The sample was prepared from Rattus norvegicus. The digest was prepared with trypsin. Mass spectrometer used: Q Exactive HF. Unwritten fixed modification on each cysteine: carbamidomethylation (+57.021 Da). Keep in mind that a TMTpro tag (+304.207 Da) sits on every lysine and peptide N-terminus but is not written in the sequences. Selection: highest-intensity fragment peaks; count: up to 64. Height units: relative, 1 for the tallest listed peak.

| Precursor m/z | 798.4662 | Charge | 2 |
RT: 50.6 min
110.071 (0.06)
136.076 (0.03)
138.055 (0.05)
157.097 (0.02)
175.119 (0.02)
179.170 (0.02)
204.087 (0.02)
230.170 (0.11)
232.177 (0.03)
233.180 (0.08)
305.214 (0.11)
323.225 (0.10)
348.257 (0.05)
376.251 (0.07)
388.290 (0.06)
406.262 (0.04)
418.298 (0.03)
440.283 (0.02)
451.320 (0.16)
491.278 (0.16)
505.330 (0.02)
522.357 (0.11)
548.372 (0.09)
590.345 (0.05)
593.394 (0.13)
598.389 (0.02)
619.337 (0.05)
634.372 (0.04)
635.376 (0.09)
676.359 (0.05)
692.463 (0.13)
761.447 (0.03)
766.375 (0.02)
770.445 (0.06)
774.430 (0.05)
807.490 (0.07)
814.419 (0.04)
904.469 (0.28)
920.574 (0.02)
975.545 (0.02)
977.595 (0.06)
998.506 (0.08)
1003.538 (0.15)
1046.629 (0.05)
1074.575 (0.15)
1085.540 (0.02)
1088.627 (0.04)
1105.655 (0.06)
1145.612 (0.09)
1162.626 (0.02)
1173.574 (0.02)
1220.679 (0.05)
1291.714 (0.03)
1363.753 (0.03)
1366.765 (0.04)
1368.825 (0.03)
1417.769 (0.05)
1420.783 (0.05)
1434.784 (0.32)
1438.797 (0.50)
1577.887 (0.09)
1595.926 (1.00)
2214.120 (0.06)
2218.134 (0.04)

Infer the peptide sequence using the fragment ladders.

Precursor m/z = 798.4662, charge = 2+, neutral mass = 1594.918 Da.

y ladder as read from the C-terminus, with water plus a proton (19.018) as the base:
y1 451.320: +432.302 = K(+304.21)
y2 522.357: +71.037 = A
y3 593.394: +71.037 = A
y4 692.463: +99.069 = V
y5 807.490: +115.027 = D
y6 920.574: +113.084 = L/I
y7 977.595: +57.021 = G
y8 1105.655: +128.060 = Q
y9 1220.679: +115.024 = D
From the end of the y ladder to the whole peptide (MH+): 375.25 = A with the terminal +304.21

b series read N-terminus first; origin at a proton (1.007):
b1 376.251: +375.244 = A with the terminal +304.21
b2 491.278: +115.027 = D
b3 619.337: +128.059 = Q
b4 676.359: +57.022 = G
b6 904.469: +228.110 = a gap that fits D + L/I, or E + V, or M + P (order open)
b7 1003.538: +99.069 = V
b8 1074.575: +71.037 = A
b9 1145.612: +71.037 = A
Taking water and the last b ion from MH+ leaves 432.30 = K(+304.21)

The peptide comes out as ADQGLDVAAK, calculated mass 1594.918 Da. Telling L from I takes more than these masses.

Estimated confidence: 0.99
Fragment matches: 451.320 -> y1 +K, 522.357 -> y2 +A, 593.394 -> y3 +A, 692.463 -> y4 +V, 807.490 -> y5 +D, 920.574 -> y6 +L, 977.595 -> y7 +G, 1105.655 -> y8 +Q, 1220.679 -> y9 +D, 376.251 -> b1 +A, 491.278 -> b2 +D, 619.337 -> b3 +Q, 676.359 -> b4 +G, 904.469 -> b6 +LD, 1003.538 -> b7 +V, 1074.575 -> b8 +A, 1145.612 -> b9 +A, 505.330 -> y2-NH3, 1088.627 -> y8-NH3, 348.257 -> a1, 975.545 -> a7, 1595.926 -> precursor, 305.214 -> cleaved tag